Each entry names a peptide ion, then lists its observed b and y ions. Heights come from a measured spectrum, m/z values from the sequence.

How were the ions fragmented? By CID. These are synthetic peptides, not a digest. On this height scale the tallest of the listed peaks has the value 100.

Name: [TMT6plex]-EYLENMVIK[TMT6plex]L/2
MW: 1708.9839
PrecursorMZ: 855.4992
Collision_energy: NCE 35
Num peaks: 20
359.213 19 b1
489.360 33 y2
522.276 24 b2
538.323 3 y7++
594.865 5 y8++
602.444 29 y3
635.360 21 b3
676.396 3 y9++
701.512 21 y4
764.403 34 b4
789.952 100 b9++
832.553 18 y5
878.446 21 b5
946.596 31 y6
1009.486 26 b6
1075.638 27 y7
1108.555 32 b7
1188.722 18 y8
1221.639 31 b8
1351.786 24 y9

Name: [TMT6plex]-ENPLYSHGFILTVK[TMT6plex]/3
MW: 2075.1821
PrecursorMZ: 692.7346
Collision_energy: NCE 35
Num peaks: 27
345.242 2 y4++
359.213 6 b1
376.276 52 y1
401.784 9 y5++
473.256 11 b2
475.344 35 y2
503.829 13 y7++
535.777 13 b7++
564.288 76 b8++
570.308 11 b3
572.358 7 y8++
576.392 59 y3
615.874 9 y9++
637.822 100 b9++
683.393 46 b4
750.906 31 b11++
801.430 17 b12++
802.560 35 y5
846.456 19 b5
850.964 17 b13++
859.496 9 y13++
933.488 17 b6
949.628 13 y6
1006.650 17 y7
1070.547 2 b7
1127.568 2 b8
1230.741 4 y9

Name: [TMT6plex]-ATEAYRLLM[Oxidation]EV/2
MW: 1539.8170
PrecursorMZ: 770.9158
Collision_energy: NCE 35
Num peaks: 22
301.207 15 b1
394.164 8 y3
402.255 13 b2
461.253 27 b6++
470.252 4 y7++
517.795 10 b7++
531.298 56 b3
570.292 2 y9++
574.337 40 b8++
602.335 37 b4
620.332 4 y5
647.855 46 b9++
712.376 100 b10++
776.433 2 y6
921.499 8 b6
939.497 12 y7
1010.534 40 y8
1034.583 6 b7
1139.577 13 y9
1147.667 23 b8
1240.624 33 y10
1294.703 2 b9

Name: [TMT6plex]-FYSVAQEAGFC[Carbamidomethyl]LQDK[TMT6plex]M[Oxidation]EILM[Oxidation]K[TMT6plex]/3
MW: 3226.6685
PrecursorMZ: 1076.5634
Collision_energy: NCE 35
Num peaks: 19
376.276 14 y1
627.334 14 b3
691.911 29 y7++
726.402 29 b4
797.440 14 b5
925.498 14 b6
1023.546 100 y12++
1025.557 29 y6
1052.056 14 y13++
1054.541 14 b7
1102.067 29 b15++
1125.578 14 b8
1152.096 14 y15++
1175.584 14 b16++
1251.644 14 y17++
1296.648 14 b18++
1344.694 14 y19++
1426.707 29 b20++
1845.868 43 b14

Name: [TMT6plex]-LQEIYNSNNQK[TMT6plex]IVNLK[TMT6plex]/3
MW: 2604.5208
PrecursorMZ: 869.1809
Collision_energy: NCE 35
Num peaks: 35
302.205 2 y3++
343.254 27 b1
376.276 100 y1
408.281 2 y5++
471.313 27 b2
489.360 24 y2
586.910 20 y6++
600.355 80 b3
603.403 66 y3
650.939 22 y7++
702.471 68 y4
707.961 24 y8++
713.440 54 b4
764.982 17 y9++
808.498 46 y10++
815.555 71 y5
876.503 22 b5
895.994 66 b11++
947.052 100 y12++
952.536 90 b12++
990.546 32 b6
1002.070 51 b13++
1003.594 95 y13++
1059.091 95 b14++
1068.115 59 y14++
1077.578 17 b7
1115.633 71 b15++
1132.144 80 y15++
1172.813 17 y6
1191.621 24 b8
1300.872 2 y7
1305.664 12 b9
1414.915 2 y8
1433.722 7 b10
1615.990 2 y10

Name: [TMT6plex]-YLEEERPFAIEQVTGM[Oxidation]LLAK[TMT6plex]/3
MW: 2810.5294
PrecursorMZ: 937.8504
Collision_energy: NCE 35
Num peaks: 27
376.276 4 y1
447.313 3 y2
560.397 3 y3
635.360 1 b3
673.481 2 y4
739.398 2 b10++
764.403 3 b4
803.919 6 b11++
867.949 4 b12++
877.538 2 y6
882.002 1 y14++
893.445 4 b5
917.483 100 b13++
960.053 1 y15++
968.007 3 b14++
978.586 2 y7
996.517 3 b15++
1024.574 3 y16++
1049.547 2 b6
1070.035 1 b16++
1089.095 2 y17++
1126.577 3 b17++
1153.617 1 y18++
1183.119 2 b18++
1205.713 1 y9
1210.159 1 y19++
1218.638 3 b19++

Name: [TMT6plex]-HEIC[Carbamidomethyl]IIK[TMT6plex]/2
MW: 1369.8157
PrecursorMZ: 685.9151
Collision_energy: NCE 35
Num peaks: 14
367.229 50 b1
376.276 66 y1
385.197 2 b4++
489.360 51 y2
496.272 85 b2
498.281 1 b6++
602.444 28 y3
609.356 57 b3
762.474 91 y4
769.386 29 b4
875.559 100 y5
882.471 41 b5
995.555 49 b6
1004.601 73 y6

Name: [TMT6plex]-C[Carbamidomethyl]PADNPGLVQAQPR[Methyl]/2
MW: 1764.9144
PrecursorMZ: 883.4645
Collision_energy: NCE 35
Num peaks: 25
286.187 3 y2
390.201 27 b1
414.246 1 y3
485.283 2 y4
487.254 3 b2
490.288 2 y9++
558.291 5 b3
613.342 6 y5
640.341 1 y12++
673.318 93 b4
688.868 6 y13++
712.410 7 y6
787.361 25 b5
825.494 2 y7
941.435 5 b7
979.568 33 y9
1054.519 8 b8
1093.611 100 y10
1153.587 8 b9
1208.638 7 y11
1279.675 2 y12
1281.646 3 b10
1352.683 2 b11
1376.728 50 y13
1480.742 6 b12

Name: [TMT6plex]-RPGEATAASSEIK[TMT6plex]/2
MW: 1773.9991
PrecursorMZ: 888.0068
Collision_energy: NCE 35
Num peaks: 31
376.276 54 y1
386.271 43 b1
456.759 2 b7++
483.324 1 b2
489.360 65 y2
492.277 2 b8++
535.793 3 b9++
540.346 7 b3
579.309 3 b10++
618.402 11 y3
643.831 24 b11++
669.388 50 b4
695.375 9 y12++
700.373 6 b12++
705.434 20 y4
740.425 6 b5
792.466 24 y5
841.473 6 b6
863.504 20 y6
912.510 8 b7
934.541 17 y7
983.547 13 b8
1035.588 16 y8
1070.579 8 b9
1106.625 58 y9
1157.611 9 b10
1235.668 5 y10
1286.654 76 b11
1292.690 4 y11
1389.742 100 y12
1399.738 32 b12

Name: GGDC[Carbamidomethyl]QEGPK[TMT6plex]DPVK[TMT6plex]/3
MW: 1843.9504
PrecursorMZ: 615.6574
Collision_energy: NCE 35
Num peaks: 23
230.077 5 b3
286.702 5 y3++
344.216 1 y4++
376.276 25 y1
390.108 5 b4
475.344 7 y2
518.166 8 b5
522.845 8 y5++
571.371 43 y6++
572.397 100 y3
579.774 18 b9++
599.882 73 y7++
637.288 38 b10++
647.209 9 b6
664.403 25 y8++
685.814 3 b11++
687.424 17 y4
704.230 6 b7
728.432 9 y9++
735.348 14 b12++
801.283 4 b8
808.448 4 y10++
1273.568 3 b10

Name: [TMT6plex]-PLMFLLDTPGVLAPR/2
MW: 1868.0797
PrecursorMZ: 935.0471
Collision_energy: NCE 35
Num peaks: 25
343.209 4 y3
440.307 16 b2
456.293 2 y4
555.361 1 y5
571.348 22 b3
612.383 3 y6
709.436 19 y7
715.397 1 y13++
718.416 29 b4
810.483 100 y8
831.500 30 b5
925.510 14 y9
944.584 12 b6
1038.594 18 y10
1059.611 83 b7
1151.678 19 y11
1160.659 14 b8
1298.747 19 y12
1314.733 2 b10
1413.801 3 b11
1429.787 11 y13
1526.885 2 b12
1542.871 2 y14
1597.922 3 b13
1694.975 2 b14